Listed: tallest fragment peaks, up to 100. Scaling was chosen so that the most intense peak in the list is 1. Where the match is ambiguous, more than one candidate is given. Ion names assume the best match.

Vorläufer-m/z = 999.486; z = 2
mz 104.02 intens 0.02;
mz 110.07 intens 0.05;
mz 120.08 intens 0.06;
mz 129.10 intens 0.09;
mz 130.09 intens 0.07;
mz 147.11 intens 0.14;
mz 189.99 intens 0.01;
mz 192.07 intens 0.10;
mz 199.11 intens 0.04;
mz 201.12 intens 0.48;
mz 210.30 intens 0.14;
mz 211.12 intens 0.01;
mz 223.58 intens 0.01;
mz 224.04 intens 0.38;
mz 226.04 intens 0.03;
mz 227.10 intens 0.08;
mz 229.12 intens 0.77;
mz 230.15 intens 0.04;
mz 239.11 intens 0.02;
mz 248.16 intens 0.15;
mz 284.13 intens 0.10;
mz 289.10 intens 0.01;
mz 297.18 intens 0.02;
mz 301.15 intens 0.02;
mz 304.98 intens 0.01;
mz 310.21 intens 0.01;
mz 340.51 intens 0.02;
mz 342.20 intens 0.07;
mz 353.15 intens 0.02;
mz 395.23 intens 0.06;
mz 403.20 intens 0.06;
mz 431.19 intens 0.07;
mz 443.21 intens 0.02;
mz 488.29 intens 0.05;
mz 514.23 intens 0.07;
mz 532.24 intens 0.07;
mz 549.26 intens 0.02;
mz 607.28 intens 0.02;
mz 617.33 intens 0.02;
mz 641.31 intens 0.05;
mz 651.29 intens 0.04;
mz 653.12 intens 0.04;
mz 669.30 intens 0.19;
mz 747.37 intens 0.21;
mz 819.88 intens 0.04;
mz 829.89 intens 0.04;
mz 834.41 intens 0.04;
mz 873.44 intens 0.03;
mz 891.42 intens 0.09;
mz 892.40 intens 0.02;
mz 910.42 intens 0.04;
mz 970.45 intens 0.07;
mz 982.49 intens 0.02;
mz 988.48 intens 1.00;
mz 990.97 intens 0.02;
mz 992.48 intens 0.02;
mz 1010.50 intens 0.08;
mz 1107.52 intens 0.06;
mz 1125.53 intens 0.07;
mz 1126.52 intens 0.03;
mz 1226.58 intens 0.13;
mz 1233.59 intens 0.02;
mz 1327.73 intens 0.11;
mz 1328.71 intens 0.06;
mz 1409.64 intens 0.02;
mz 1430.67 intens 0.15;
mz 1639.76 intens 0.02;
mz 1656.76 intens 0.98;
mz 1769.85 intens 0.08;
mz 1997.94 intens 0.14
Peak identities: 147.11 is y1, 248.16 is y2, 395.23 is y3, 747.37 is y7, 834.41 is y8, 891.42 is y9, 988.48 is y10, 1125.53 is y11, 1226.58 is y12, 1430.67 is y14, 1656.76 is y16, 1769.85 is y17, 229.12 is b2, 342.20 is b3, 873.44 is b8, 1010.50 is b9, 129.10 is y1-H2O, 130.09 is y1-NH3, 230.15 is y2-H2O, 1107.52 is y11-H2O, 819.88 is y16-H2O^2+, 992.48 is b9-H2O, 1233.59 is b12-H2O, 201.12 is a2, 990.97 is precursor-NH3^2+, 199.11 is internal-PE-CO, 227.10 is internal-PE, 239.11 is internal-TH, 284.13 is internal-PEG, 353.15 is internal-PN[-17.0265]GT, 431.19 is internal-PEGF, 443.21 is internal-GFTH, 532.24 is internal-PEGFT, 669.30 is internal-PEGFTH, 110.07 is immonium H, 120.08 is immonium F
Best hit: DLLPEGFTHPGSPN[-17.0265]GTFTK (fair, 70%)

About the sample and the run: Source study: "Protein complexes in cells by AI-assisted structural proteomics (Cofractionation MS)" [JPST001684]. Biological source: Bacillus subtilis subsp. subtilis str. 168. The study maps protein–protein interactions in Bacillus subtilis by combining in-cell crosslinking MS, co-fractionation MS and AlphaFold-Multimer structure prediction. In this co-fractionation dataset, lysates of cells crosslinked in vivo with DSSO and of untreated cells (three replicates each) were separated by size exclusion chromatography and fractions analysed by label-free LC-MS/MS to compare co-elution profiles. The sample: strain: 168. The proteins underwent trypsin digestion. The peptides were measured on Q Exactive.